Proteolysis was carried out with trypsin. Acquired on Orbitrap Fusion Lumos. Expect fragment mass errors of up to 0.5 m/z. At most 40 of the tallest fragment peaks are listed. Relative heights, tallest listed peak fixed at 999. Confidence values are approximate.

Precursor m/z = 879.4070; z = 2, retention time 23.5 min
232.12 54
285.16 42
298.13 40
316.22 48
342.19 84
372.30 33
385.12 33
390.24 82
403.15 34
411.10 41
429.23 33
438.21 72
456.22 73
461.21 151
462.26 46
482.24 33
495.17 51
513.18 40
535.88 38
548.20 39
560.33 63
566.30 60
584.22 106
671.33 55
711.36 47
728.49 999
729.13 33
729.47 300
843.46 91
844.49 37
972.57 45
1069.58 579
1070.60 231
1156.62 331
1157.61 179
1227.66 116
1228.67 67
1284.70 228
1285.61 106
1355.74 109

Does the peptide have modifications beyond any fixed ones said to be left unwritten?
None to report.

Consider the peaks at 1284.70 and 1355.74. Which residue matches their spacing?
Here the gap is 71.04, a match for alanine (A) with its residue mass of 71.04.

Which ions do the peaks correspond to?
y2 = 232.12 | b5-H2O = 298.13 | y4-H2O = 372.30 | b6-H2O = 385.12 | y4 = 390.24 | b6 = 403.15 | b7-H2O = 456.22 | y5 = 461.21 | y5+i = 462.26 | b8-H2O = 513.18 | y6 = 560.33 | b9-H2O = 584.22 | b10-H2O = 671.33 | y8-NH3 = 711.36 | y8 = 728.49 | y9 = 843.46 | y9+i = 844.49 | y10 = 972.57 | y11 = 1069.58 | y11+i = 1070.60 | y12 = 1156.62 | y12+i = 1157.61 | y13 = 1227.66 | y13+i = 1228.67 | y14 = 1284.70 | y14+i = 1285.61 | y15 = 1355.74

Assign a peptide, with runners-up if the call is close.
GGGSGSAGASPEDPAVAGTGR
Est. probability: 0.99